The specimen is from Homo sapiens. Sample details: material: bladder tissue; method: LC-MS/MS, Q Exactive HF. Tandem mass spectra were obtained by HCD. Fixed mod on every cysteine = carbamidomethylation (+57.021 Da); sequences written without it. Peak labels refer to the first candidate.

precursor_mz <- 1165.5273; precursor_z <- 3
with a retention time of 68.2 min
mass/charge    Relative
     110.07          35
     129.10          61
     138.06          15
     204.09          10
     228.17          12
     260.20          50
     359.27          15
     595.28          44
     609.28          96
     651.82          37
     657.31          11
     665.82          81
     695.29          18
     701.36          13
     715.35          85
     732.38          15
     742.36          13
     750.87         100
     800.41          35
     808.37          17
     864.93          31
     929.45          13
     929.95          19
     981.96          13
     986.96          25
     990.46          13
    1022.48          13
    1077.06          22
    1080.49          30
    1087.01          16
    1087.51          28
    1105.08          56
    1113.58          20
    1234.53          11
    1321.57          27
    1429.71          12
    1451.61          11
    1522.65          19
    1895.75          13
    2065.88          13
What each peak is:
| m/z | ion |
|---|---|
| 110.07 | imm(H) |
| 228.17 | VK internal |
| 260.20 | y2 |
| 359.27 | y3 |
| 609.28 | b12++ |
| 657.31 | b13-NH3++ |
| 665.82 | b13++ |
| 695.29 | b7 |
| 715.35 | b14++ |
| 732.38 | y6 |
| 742.36 | b15-NH3++ |
| 750.87 | b15++ |
| 800.41 | b16++ |
| 808.37 | b8 |
| 864.93 | b17++ |
| 929.45 | b18++ |
| 929.95 | b18++ isotope |
| 986.96 | b19++ |
| 990.46 | y8 |
| 1022.48 | b20++ |
| 1080.49 | b11 |
| 1087.01 | b21++ |
| 1087.51 | b21++ isotope |
| 1234.53 | y10 |
| 1321.57 | y11 |
| 1429.71 | b14 |
What it could be:
1. CGSGPVHISGQHLVAVEEDAESEDEEEEDVKL picked at isotope +1 (confidence 90%)
Molecular formula: C144H225N39O60S
Monoisotopic mass: 3492.5475 Da
Cleavages seen: 18 of 31
Protein match: Nucleophosmin (NPM1, P06748)
Protein positions: 104-135
Neutral mass: 3493.560 Da (M+1 peak)
Residues the ladder does not order: C1-H7, S9-Q11, E23-D24, E27-D29, K31-L32